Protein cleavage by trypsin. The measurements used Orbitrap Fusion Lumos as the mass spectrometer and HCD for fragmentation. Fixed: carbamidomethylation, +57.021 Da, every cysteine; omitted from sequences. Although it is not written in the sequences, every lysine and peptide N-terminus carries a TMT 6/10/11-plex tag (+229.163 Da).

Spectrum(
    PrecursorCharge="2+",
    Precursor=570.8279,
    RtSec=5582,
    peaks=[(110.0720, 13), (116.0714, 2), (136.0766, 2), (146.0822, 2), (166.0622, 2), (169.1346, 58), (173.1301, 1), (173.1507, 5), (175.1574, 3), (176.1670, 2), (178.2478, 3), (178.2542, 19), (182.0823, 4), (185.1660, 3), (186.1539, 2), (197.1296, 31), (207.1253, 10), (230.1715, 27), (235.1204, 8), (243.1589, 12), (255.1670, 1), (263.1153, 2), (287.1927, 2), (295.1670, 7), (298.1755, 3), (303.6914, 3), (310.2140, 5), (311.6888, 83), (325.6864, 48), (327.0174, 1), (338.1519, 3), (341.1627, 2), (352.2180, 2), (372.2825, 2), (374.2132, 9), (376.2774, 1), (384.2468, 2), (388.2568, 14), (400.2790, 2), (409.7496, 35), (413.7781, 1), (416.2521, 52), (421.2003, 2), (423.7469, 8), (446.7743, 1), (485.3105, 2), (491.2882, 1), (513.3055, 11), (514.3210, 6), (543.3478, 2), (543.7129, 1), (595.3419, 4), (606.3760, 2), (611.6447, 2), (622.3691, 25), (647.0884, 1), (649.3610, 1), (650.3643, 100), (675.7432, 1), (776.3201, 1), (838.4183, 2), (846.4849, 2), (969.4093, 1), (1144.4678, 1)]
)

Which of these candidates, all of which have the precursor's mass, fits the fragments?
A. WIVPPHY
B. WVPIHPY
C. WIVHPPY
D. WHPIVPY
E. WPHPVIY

Candidate E. Matches (b and y ions) = 2 for A, 2 for B, 2 for C, 4 for D and 9 for E.

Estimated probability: 95%
Assigned peaks:
110.0720 imm H
136.0766 imm Y
182.0823 y1
230.1715 tag ion
295.1670 y2
310.2140 internal PVI
374.2132 b4++
388.2568 a1
416.2521 b1
423.7469 b5++
485.3105 a2
491.2882 y4
513.3055 b2
622.3691 a3
650.3643 b3
846.4849 b5